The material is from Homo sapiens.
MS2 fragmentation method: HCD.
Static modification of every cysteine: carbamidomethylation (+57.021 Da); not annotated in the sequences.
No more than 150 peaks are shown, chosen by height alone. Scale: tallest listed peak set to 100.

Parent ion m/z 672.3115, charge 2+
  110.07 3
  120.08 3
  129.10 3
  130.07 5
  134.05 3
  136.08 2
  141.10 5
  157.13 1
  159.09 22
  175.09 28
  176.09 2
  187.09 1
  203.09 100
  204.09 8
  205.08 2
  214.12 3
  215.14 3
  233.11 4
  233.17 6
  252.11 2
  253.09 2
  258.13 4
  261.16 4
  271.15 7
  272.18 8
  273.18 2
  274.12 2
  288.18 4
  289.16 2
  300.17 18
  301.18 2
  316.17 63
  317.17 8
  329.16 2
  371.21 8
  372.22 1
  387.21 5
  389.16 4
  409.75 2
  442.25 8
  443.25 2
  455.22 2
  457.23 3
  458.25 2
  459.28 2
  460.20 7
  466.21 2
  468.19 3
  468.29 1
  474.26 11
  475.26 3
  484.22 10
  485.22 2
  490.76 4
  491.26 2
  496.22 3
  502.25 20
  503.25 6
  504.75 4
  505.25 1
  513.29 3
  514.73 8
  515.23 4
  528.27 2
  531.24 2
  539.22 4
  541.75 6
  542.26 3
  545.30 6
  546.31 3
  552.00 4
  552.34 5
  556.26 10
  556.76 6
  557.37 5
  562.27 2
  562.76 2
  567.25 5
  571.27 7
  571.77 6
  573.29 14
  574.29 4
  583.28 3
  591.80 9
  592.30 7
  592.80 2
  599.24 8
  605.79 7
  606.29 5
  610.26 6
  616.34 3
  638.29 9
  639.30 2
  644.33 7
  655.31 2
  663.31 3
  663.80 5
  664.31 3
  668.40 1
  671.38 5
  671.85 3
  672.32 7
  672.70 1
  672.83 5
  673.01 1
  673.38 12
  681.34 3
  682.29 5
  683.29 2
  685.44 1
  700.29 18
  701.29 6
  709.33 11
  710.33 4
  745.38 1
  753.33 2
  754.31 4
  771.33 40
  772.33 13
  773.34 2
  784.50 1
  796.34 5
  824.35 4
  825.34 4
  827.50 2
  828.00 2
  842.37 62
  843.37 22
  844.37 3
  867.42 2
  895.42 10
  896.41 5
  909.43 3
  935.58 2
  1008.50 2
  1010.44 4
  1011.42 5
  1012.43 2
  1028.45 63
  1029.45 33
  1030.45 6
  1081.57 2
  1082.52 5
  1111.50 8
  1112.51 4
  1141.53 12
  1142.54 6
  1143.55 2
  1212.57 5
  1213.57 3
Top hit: MAIWAATDHNVD
ID confidence: 0.99
Modifications: none
Formula: C58H86N16O19S
Monoisotopic mass: 1342.5976 Da
Precursor mass error: +8.1 ppm
Intensity explained: 75%
From protein: Procollagen galactosyltransferase 2 (COLGALT2, Q8IYK4)
Organism: Homo sapiens
Residues the ladder does not order: H9-N10
Annotated peaks:
mz,ion
110.07,Imm-H
134.05,y(1)
159.09,Imm-W
175.09,a(2)
176.09,a(2) iso1
203.09,b(2)
204.09,b(2) iso1
214.12,int. NV
233.11,y(2)
252.11,int. HN
253.09,int. DH
258.13,int. WA
272.18,int. IW-CO
273.18,int. IW-CO iso1
288.18,a(3)
300.17,int. IW
301.18,int. IW iso1
316.17,b(3)
317.17,b(3) iso1
329.16,int. WAA
371.21,int. AIW
372.22,int. AIW iso1
442.25,int. AIWA
443.25,int. AIWA iso1
466.21,y(4)-H2O
468.19,int. TDHN
474.26,a(4)
475.26,a(4) iso1
484.22,y(4)
485.22,y(4) iso1
502.25,b(4)
503.25,b(4) iso1
514.73,y(9)(2+)
515.23,y(9)(2+) iso1
545.30,a(5)
546.31,a(5) iso1
556.26,b(10)(2+)
556.76,b(10)(2+) iso1
562.27,y(10)-H2O(2+)
562.76,y(10)-NH3(2+)
571.27,y(10)(2+)
571.77,y(10)(2+) iso1
573.29,b(5)
574.29,b(5) iso1
599.24,y(5)
605.79,b(11)(2+)
606.29,b(11)(2+) iso1
616.34,a(6)
644.33,b(6)
663.31,precursor-H2O(2+)
663.80,precursor-NH3(2+)
664.31,precursor-NH3(2+) iso1
672.32,precursor(2+)
700.29,y(6)
701.29,y(6) iso1
753.33,y(7)-H2O
754.31,y(7)-NH3
771.33,y(7)
772.33,y(7) iso1
773.34,y(7) iso2
824.35,y(8)-H2O
825.34,y(8)-NH3
842.37,y(8)
843.37,y(8) iso1
844.37,y(8) iso2
1010.44,y(9)-H2O
1011.42,y(9)-NH3
1012.43,y(9)-NH3 iso1
1028.45,y(9)
1029.45,y(9) iso1
1030.45,y(9) iso2
1111.50,b(10)
1112.51,b(10) iso1
1141.53,y(10)
1142.54,y(10) iso1
1212.57,y(11)
1213.57,y(11) iso1